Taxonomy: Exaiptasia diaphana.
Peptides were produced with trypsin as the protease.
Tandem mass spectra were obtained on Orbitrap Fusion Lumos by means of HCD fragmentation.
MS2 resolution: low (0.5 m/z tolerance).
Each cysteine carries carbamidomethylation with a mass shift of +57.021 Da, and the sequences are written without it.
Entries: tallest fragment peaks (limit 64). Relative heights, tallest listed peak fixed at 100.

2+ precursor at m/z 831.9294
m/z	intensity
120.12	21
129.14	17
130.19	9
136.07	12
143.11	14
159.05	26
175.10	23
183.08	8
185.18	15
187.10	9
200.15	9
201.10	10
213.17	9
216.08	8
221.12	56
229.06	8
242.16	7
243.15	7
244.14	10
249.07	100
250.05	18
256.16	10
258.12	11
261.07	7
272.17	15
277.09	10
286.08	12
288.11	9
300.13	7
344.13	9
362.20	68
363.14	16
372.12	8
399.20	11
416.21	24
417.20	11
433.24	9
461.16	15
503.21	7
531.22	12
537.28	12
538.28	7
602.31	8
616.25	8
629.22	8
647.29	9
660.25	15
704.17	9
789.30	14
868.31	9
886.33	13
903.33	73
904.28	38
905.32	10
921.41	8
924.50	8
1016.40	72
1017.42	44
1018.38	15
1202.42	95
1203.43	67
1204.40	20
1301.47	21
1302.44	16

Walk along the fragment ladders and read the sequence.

The precursor ion at m/z 831.9294 carries charge 2+, so its neutral mass is 1661.844 Da.

y ladder as read from the C-terminus, with water plus a proton (19.018) as the base:
y1 175.10: +156.08 = R
y2 288.11: +113.01 = L/I
y3 416.21: +128.10 = K/Q
y4 531.22: +115.01 = D
y5 660.25: +129.03 = E
y6 789.30: +129.05 = E
y7 903.33: +114.03 = N
y8 1016.40: +113.07 = L/I
y9 1202.42: +186.02 = W
y10 1301.47: +99.05 = V
From: last y ion; to: whole peptide (MH+); difference: 361.38 = a stretch of undetermined residues

Stepping through the b ions from the N-terminus, beginning from a proton (1.007):
b2 249.07: +248.06 = a gap that may be F + T, or M(+15.99) + T (this step gives no order)
b3 362.20: +113.13 = L/I
b4 461.16: +98.96 = V
b5 647.29: +186.13 = W

Sequence with mass gaps: [gap 248.06]LVWLNEED(K/Q)LR. Read L as L or I.

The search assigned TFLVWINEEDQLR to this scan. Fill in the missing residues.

Gap 248.06 -> TF (248.116)
The peptide's calculated mass is 1661.841 Da.

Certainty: almost certain
Marked peaks: {"b2": 249.07, "y9": 1202.42, "y7": 903.33, "y8": 1016.40, "b3": 362.20, "y9 isotope": 1203.43, "a2": 221.12, "y8 isotope": 1017.42, "y7 isotope": 904.28, "W immonium": 159.05, "y3": 416.21, "y1": 175.10, "y10": 1301.47, "F immonium": 120.12, "b3 isotope": 363.14, "y10 isotope": 1302.44, "y5": 660.25, "b4": 461.16, "y6": 789.30, "y7-NH3": 886.33, "y4": 531.22, "y3-NH3": 399.20, "y2": 288.11, "b5": 647.29, "a4": 433.24, "b3-H2O": 344.13, "b5-H2O": 629.22}